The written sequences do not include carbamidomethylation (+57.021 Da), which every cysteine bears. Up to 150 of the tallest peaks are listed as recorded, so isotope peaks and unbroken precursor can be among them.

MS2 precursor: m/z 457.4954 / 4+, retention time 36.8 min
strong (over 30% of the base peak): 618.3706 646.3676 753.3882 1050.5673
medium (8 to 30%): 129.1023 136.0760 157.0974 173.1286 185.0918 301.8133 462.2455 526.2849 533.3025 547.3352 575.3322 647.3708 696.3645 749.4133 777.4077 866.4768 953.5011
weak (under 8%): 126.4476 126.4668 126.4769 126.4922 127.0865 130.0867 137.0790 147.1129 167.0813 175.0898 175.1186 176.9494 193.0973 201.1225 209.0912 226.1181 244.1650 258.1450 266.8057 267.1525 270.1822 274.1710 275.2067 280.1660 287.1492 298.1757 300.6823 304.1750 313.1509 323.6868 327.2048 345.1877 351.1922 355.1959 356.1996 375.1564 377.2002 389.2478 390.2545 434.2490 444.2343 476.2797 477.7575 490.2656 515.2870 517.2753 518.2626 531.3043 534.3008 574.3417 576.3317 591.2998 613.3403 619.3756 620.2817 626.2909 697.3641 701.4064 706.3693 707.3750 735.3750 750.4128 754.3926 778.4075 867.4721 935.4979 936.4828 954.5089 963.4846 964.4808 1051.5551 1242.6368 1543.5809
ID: FRGTLAMPSIGYGSNKK (confidence 0.99)
Molecular formula: C81H131N23O23S
Explained intensity: 88%
Protein match: 60S ribosomal protein L32 (SMACR_01898, A0A8S9A0Z9)
Position in protein: 47-63
Protein's organism: Sordaria macrospora
Neutral mass: 1825.952 Da
Stretches of unproven order: F1-R2, G3-T4
Interpreted peaks: 129.10 [y1-H2O], 130.09 [y1-NH3], 136.08 [Imm-Y], 137.08 [Imm-Y M+1], 147.11 [y1], 157.10 [int(PS-CO)], 167.08 [int(PS-H2O)], 173.13 [int(SI-CO)], 185.09 [int(PS)], 201.12 [int(SI)], 258.15 [y5-H2O++], 267.15 [y5++], 275.21 [y2], 280.17 [int(PSI-H2O)], 287.15 [b2-NH3], 298.18 [int(PSI)], 304.18 [b2], 323.69 [b6++], 355.20 [int(PSIG)], 356.20 [int(PSIG) M+1], 377.20 [y7++], 389.25 [y3], 390.25 [y3 M+1], 434.25 [a4], 444.23 [b4-H2O], 462.25 [b4], 476.28 [y4], 515.29 [y5-H2O], 517.28 [y10-NH3++], 518.26 [int(PSIGY)], 533.30 [y5], 534.30 [y5 M+1], 547.34 [a5], 575.33 [b5], 576.33 [b5 M+1], 591.30 [y11++], 618.37 [a6], 619.38 [a6 M+1], 646.37 [b6], 647.37 [b6 M+1], 696.36 [y6], 697.36 [y6 M+1], 735.38 [y7-H2O], 749.41 [a7], 750.41 [a7 M+1], 753.39 [y7], 754.39 [y7 M+1], 777.41 [b7], 778.41 [b7 M+1], 866.48 [y8], 935.50 [y9-H2O], 936.48 [y9-NH3], 953.50 [y9], 954.51 [y9 M+1], 1050.57 [y10]

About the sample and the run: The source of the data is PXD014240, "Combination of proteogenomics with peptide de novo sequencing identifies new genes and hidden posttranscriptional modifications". Organism(s): Sordaria macrospora. The sample: strain: R19027 (wild type); genotype: wild type; genome: PRJNA391581; material: mycelium; time: 7 days; medium: BMM liquid medium; method: trypsin digestion, pH 8. The proteins underwent trypsin digestion.